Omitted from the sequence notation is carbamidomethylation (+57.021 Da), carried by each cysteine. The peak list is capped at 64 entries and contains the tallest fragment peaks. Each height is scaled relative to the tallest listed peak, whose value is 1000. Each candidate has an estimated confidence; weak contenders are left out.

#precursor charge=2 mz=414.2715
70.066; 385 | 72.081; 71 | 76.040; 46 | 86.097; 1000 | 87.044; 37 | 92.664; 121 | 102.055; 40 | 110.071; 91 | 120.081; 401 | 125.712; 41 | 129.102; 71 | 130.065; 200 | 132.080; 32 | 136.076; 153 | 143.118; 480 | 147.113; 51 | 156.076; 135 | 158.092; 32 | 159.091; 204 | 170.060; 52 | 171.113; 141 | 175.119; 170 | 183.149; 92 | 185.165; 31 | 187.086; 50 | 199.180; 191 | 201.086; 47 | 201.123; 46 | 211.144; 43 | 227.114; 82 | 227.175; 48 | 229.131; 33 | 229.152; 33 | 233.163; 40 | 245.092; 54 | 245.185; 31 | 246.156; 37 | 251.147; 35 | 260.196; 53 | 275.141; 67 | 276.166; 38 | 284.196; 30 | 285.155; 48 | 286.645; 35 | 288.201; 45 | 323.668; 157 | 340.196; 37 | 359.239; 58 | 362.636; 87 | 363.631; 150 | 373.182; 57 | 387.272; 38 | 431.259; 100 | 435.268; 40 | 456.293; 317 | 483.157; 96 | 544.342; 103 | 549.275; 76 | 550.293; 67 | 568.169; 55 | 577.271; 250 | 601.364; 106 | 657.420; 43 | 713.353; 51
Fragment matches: imm L/I = 86.097; y1-H2O+ = 129.102; a2+ = 143.118; y1+ = 147.113; b2+ = 171.113; y2+ = 260.196; b3+ = 284.196; internal-LGN = 285.155; y4+ = 431.259; y5+ = 544.342; y6+ = 657.420
Ranking:
1. GLLLGNLK: 60%
2. anything else: 40%

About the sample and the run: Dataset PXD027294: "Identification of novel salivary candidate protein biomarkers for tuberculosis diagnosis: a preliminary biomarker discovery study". The sample was prepared from Homo sapiens. The sample: material: saliva. The protein sample was treated with trypsin for digestion. MS instrument: Q Exactive | fragmentation: HCD.